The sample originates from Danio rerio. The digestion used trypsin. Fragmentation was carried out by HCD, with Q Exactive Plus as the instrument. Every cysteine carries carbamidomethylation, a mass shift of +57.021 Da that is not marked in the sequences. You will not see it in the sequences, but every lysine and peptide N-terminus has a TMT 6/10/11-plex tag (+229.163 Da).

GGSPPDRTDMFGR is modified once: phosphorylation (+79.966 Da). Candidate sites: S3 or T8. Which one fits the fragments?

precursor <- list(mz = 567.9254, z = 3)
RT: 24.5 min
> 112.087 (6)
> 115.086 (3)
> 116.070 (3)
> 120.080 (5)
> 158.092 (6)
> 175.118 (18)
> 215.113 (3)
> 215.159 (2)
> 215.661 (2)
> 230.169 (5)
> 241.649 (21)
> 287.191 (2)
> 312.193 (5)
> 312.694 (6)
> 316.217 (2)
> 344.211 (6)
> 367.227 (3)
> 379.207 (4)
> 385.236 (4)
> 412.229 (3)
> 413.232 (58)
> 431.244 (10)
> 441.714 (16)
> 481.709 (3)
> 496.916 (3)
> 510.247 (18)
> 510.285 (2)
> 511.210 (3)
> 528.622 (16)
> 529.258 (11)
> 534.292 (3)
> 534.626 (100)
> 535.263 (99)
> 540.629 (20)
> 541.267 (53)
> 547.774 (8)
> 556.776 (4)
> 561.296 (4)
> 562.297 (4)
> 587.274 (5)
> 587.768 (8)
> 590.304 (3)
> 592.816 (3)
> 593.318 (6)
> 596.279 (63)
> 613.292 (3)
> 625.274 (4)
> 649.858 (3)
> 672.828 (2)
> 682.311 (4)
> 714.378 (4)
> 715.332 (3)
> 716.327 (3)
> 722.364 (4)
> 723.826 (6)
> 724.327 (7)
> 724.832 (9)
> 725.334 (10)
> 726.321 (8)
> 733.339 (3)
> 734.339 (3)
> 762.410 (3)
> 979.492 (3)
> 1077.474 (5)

The site is S3, and the peptide is written GGS[Phospho]PPDRTDMFGR. The evidence from y7^2 at 441.714, y10^2 at 596.279 and y6 at 726.321 fits S3 and not T8.

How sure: 0.99
Assigned peaks: y1 = 175.118, y3 = 379.207, y4 = 510.247, y5 = 625.274, y6 = 726.321, y7^2 = 441.714, y10^2 = 596.279, b1 = 287.191, b2 = 344.211, b3 = 511.210, y1-NH3 = 158.092, y2-NH3 = 215.113, y10-H2O^2 = 587.274, b3-H3PO4 = 413.232, b4-H3PO4 = 510.285, b6-H3PO4 = 722.364, b9-H3PO4^2 = 547.774, b10-H3PO4^2 = 613.292, b12-H3PO4^2 = 715.332, a2 = 316.217, prec-H3PO4^3 = 535.263, internal-PPDRTD = 682.311, R-NH3 immonium = 112.087, F immonium = 120.080, intact tag = 230.169